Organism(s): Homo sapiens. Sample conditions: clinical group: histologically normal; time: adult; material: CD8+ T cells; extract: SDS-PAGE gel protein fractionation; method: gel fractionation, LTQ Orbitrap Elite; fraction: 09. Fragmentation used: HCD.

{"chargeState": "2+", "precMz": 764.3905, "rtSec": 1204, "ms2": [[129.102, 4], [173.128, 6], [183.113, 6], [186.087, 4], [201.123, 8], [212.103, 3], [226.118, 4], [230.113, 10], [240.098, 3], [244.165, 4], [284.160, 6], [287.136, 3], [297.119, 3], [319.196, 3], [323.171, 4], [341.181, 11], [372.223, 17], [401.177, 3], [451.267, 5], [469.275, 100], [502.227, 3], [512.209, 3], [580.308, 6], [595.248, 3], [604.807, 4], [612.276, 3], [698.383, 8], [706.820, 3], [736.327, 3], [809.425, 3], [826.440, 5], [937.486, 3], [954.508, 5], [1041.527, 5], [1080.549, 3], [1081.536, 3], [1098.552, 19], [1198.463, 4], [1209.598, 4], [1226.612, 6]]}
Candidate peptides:
1) VTTQGSQQTQPPQK - firm
Mods: none
Molecular formula: C63H106N20O24
Mass error: -1.6 ppm
Intensity explained: 79%
Bond coverage: 8 of 13
From protein: Poly(A) polymerase alpha (PAPOLA, P51003)
Protein positions: 5-18
Taxon: Homo sapiens
Measured neutral mass: 1526.766 Da
Fragment assignments:
129.102 y1-H2O+
173.128 a2+
183.113 b2-H2O+
186.087 int. QG
201.123 b2+
212.103 int. TQ-H2O
226.118 int. QP
230.113 int. TQ
284.160 b3-H2O+
287.136 int. TQG
323.171 int. QPP
372.223 y3+
401.177 int. QGSQ
451.267 y4-H2O+
469.275 y4+
580.308 y5-NH3+
604.807 y11-H2O++
698.383 y6+
826.440 y7+
1041.527 y9+
1080.549 y10-H2O+
1098.552 y10+
1226.612 y11+